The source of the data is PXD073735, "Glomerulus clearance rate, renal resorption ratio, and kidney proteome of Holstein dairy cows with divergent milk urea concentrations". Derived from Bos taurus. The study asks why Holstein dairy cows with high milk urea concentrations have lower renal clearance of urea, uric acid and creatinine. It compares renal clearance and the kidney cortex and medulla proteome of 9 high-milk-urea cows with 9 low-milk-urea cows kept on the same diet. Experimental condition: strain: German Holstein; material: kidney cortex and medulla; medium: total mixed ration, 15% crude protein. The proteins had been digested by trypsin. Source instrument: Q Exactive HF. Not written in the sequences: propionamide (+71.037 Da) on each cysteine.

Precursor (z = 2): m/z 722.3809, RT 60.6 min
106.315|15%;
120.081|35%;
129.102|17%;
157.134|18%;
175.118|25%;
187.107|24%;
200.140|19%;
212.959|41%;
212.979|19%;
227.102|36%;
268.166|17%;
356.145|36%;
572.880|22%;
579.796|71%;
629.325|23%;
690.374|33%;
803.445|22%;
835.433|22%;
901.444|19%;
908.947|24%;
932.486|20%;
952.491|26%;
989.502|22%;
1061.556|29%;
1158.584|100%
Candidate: VSVPEEISVDLEK
Confidence in the match: near certain, 99%
Lower-ranked matches: none found
Modifications: none
Chemical formula: C63H106N14O24
Mass error: -2.2 ppm
Bonds covered: 6 of 12
Neutral mass: 1442.747 Da
Residues whose order the peaks leave open: V1-S2, S8-K13
Ions assigned: 129.102 [y1-H2O], 187.107 [b2], 227.102 [internal PE], 268.166 [b3-H2O], 356.145 [internal PEE], 579.796 [y10²⁺], 629.325 [y11²⁺], 690.374 [y6], 803.445 [y7], 932.486 [y8], 1061.556 [y9], 1158.584 [y10]